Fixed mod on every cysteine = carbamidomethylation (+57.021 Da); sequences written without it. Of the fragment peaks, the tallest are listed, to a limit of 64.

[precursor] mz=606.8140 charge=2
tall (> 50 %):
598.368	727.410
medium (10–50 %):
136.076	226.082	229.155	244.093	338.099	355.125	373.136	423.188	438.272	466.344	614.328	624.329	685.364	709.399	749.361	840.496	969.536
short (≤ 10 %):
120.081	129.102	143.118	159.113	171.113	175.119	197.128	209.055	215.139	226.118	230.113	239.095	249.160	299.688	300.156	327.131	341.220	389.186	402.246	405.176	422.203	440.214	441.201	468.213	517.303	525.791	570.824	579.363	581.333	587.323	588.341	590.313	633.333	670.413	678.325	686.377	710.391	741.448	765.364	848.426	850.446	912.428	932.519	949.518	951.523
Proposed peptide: ENEIEPVNIR (almost certain)
Theoretical neutral mass: 1211.6146 Da
Bond coverage: 6 of 9
Protein's organism: Mycobacterium tuberculosis
Measured neutral mass: 1211.613 Da
Order not fixed by the main ion series: E1-N2, P6-V7, N8-I9
Assignments: [(175.12, "y1"), (197.13, "internal PV"), (226.08, "b2-H2O"), (244.09, "b2"), (299.69, "y5++"), (355.13, "b3-H2O"), (373.14, "b3"), (402.25, "y3"), (440.21, "internal EPVN"), (468.21, "b4-H2O"), (598.37, "y5"), (709.40, "y6-H2O"), (727.41, "y6"), (840.50, "y7"), (951.52, "y8-H2O"), (969.54, "y8")]

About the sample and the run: Organism: Mycobacterium tuberculosis H37Rv. enzyme=trypsin. Spectrometer: Orbitrap Eclipse.